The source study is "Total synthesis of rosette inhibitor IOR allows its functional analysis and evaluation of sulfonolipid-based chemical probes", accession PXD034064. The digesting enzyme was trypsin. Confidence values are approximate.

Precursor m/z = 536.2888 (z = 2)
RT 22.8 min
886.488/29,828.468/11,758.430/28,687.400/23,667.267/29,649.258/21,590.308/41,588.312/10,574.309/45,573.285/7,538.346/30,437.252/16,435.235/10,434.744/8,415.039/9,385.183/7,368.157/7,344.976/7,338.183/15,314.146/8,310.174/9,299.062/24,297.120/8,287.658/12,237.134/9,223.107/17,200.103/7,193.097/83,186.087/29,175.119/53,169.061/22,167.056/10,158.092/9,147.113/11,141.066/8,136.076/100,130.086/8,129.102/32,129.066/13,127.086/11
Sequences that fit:
  GQQAIHVYR	high, 99%
Elemental formula: C47H74N16O13; Error: +0.9 ppm; Bonds covered: 7 of 8; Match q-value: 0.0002; Stretches of unproven order: G1-Q2
Explained peaks:
m/z 136.08: imm Y
m/z 175.12: y1
m/z 574.31: y4
m/z 186.09: b2
m/z 886.49: y7
m/z 758.43: y6
m/z 687.40: y5
m/z 169.06: b2-NH3
m/z 437.25: y3
m/z 338.18: y2
m/z 287.66: y4++
m/z 435.24: y7-NH3++
m/z 158.09: a2
m/z 237.13: internal HV
m/z 314.15: b3
m/z 297.12: b3-NH3
m/z 200.10: internal QA
m/z 385.18: b4
m/z 368.16: b4-NH3